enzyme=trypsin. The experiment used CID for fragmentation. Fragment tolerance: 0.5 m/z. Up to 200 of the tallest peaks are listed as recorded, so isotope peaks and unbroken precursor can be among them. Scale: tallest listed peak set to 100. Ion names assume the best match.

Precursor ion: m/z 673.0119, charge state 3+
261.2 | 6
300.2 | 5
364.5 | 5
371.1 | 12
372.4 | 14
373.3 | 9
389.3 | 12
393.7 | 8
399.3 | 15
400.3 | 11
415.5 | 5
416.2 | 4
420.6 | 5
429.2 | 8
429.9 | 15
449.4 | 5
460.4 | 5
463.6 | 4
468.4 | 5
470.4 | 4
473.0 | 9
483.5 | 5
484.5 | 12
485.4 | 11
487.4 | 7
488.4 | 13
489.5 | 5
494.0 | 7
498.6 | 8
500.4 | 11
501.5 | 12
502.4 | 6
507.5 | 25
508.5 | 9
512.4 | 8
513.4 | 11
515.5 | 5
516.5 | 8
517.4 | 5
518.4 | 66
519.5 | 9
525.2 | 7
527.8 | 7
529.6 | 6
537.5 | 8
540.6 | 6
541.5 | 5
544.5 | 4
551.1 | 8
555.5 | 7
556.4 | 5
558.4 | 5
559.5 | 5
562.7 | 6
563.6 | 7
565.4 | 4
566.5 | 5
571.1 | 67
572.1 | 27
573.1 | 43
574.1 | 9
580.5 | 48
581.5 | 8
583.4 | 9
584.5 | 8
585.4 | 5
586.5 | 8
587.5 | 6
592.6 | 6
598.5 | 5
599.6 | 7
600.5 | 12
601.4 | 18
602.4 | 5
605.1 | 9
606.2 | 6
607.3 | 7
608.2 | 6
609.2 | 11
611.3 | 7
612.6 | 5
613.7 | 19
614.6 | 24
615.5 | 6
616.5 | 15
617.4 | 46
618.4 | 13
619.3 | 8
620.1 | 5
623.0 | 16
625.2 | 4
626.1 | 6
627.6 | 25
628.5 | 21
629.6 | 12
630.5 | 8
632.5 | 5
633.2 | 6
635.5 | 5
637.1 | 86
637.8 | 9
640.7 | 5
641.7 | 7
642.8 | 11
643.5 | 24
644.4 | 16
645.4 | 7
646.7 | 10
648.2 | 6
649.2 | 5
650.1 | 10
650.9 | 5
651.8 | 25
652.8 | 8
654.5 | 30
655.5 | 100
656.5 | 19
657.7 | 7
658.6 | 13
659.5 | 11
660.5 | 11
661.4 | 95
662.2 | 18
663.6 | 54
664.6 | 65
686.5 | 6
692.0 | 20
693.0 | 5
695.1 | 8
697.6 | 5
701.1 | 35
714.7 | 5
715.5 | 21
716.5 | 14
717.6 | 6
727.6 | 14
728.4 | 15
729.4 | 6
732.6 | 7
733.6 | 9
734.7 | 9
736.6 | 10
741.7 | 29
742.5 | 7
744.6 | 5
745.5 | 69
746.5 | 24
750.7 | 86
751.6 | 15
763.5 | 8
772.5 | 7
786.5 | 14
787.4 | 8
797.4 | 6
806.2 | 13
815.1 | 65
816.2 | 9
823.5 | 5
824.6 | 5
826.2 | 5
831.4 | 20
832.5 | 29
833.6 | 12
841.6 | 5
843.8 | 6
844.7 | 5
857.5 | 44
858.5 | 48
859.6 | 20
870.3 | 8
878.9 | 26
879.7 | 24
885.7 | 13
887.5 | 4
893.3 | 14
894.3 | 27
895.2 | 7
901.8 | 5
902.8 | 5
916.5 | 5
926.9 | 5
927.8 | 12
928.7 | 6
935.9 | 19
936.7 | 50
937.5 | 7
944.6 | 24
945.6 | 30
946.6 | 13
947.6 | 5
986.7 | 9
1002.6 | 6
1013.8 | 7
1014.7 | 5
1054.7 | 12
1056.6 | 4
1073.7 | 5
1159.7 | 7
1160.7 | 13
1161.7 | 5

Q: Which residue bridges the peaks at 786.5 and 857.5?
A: The residue matching the gap of 71.0 is alanine (A), residue mass 71.0.

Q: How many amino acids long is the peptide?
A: 18 residues long.

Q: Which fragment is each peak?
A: {"261.2": "y2 +NK", "389.3": "y3 +Q", "518.4": "y4 +E", "617.4": "y5 +V", "745.5": "y6 +Q", "858.5": "y7 +L", "986.7": "y8 +Q", "1073.7": "y9 +S", "537.5": "y9²⁺", "1160.7": "y10 +S", "616.5": "y11²⁺ +A", "894.3": "y16²⁺", "715.5": "b6", "786.5": "b7 +A", "857.5": "b8 +A", "944.6": "b9 +S", "473.0": "b9²⁺", "1159.7": "b11 +SQ", "580.5": "b11²⁺", "637.1": "b12²⁺ +L", "701.1": "b13²⁺ +Q", "750.7": "b14²⁺ +V", "815.1": "b15²⁺ +E", "728.4": "y6-NH3", "519.5": "y4 isotope", "618.4": "y5 isotope", "729.4": "y6-NH3 isotope", "746.5": "y6 isotope", "787.4": "b7 isotope", "859.6": "y7 isotope", "1161.7": "y10 isotope"}

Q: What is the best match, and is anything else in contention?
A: TEDKLQAASSQLQVEQNK
Chance of being right: 0.99
Competing matches: none

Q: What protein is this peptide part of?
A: Filamin A-interacting protein 1-like (FILIP1L, Q4L180), residues 514 to 531.

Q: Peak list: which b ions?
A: b6, b7, b8, b9, b11, b12, b13, b14 and b15.

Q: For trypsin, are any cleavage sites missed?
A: No cut occurred after K4, so the count is 1.